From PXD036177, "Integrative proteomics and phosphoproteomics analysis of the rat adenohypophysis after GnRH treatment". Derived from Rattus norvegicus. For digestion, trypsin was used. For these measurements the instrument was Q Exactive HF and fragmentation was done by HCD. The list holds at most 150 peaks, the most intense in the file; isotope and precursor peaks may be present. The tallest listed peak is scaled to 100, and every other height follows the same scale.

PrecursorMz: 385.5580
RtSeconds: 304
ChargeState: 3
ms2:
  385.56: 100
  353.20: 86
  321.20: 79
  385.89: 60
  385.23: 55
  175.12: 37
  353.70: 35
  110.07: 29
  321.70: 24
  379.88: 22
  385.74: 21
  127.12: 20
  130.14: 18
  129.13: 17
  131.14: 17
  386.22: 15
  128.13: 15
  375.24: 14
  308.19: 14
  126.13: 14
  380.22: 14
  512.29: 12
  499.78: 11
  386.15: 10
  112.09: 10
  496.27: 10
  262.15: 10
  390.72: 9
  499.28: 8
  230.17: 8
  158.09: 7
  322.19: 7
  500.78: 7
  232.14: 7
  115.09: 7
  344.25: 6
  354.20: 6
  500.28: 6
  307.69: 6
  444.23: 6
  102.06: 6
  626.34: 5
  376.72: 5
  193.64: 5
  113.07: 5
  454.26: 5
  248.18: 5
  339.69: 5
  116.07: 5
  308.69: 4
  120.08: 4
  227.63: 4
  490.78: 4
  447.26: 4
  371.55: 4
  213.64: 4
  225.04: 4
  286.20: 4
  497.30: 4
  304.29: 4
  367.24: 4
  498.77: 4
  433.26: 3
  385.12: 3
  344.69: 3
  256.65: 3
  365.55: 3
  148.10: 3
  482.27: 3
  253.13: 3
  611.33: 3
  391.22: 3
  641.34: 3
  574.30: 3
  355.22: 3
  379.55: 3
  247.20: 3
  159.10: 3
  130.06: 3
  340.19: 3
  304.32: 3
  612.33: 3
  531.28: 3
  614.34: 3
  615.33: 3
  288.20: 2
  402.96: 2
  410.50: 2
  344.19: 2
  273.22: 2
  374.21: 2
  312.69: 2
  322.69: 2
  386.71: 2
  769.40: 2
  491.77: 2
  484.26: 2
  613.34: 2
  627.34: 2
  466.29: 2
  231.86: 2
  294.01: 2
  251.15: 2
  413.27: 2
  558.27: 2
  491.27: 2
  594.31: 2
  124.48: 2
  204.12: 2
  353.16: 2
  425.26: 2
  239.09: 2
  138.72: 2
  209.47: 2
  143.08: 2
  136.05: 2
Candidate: [TMT6plex]-RQEHLSR
Reliability: 99%
Mods: a TMT 6/10/11-plex tag on the N-terminus
Explained intensity: 44%
Backbone bonds with an ion: 6 of 6
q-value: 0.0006
Protein: Prickle planar cell polarity protein 2 (Prickle2, A0ABK0LLG8)
Location: 566-572
Taxon: Rattus norvegicus
Measured neutral mass: 1153.652 Da
Residues the ladder does not order: none
Ion assignments: 175.12 (y1), 262.15 (y2), 375.24 (y3), 512.29 (y4), 256.65 (y4^2), 641.34 (y5), 769.40 (y6), 193.64 (b1^2), 322.19 (b3^2), 390.72 (b4^2), 447.26 (b5^2), 490.78 (b6^2), 158.09 (y1-17), 626.34 (b3-17), 379.55 (precursor-18^3), 379.88 (precursor-17^3), 385.56 (precursor^3), 102.06 (imm. E), 110.07 (imm. H), 112.09 (imm. R-17), 230.17 (whole tag), 126.13 (reporter), 127.12 (reporter), 128.13 (reporter), 129.13 (reporter), 130.14 (reporter), 131.14 (reporter), 380.22 (precursor-17^3+i), 385.89 (precursor^3+i), 391.22 (b4^2+i), 627.34 (b3-17+i)